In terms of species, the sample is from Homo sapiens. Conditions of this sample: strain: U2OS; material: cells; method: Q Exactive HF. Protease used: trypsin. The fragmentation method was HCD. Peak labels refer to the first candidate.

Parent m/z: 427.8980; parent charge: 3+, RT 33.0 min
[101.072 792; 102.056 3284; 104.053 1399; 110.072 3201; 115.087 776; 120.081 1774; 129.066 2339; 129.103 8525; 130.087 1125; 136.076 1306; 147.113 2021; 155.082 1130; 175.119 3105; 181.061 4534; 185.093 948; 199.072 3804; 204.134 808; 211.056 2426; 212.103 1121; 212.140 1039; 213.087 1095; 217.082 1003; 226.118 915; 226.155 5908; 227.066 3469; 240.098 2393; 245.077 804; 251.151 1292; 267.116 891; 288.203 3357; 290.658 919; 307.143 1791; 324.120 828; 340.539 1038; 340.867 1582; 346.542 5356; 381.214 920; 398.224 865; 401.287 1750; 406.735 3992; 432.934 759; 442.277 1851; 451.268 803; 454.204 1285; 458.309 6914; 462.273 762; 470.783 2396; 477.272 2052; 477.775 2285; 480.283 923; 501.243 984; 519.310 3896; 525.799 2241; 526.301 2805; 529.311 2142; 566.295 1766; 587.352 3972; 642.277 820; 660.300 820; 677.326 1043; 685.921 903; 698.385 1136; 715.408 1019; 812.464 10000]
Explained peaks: 101.072 = imm. Q | 102.056 = a1 | 175.119 = y1 | 217.082 = a2 | 227.066 = b2-H2O | 245.077 = b2 | 288.203 = y2 | 324.120 = b3-H2O | 346.542 = y9^3 | 398.224 = y7-NH3^2 | 401.287 = y3 | 406.735 = y7^2 | 451.268 = internal PKPQ | 458.309 = y4 | 462.273 = y8-NH3^2 | 470.783 = y8^2 | 519.310 = y9^2 | 587.352 = y5 | 677.326 = b6-H2O | 698.385 = y6-NH3 | 715.408 = y6 | 812.464 = y7
Best candidate: EDPKPQEGLLR
How sure: almost certain, 99%
Modifications: none; Theoretical neutral mass: 1280.6725 Da; Share of listed intensity explained: 43%; Backbone bonds with an ion: 9 of 10; From protein: Zinc finger protein Eos (IKZF4, Q9H2S9); Position in protein: 497-507; Taxon: Homo sapiens; Observed mass: 1280.672 Da; Order not shown by the fragments: E1-D2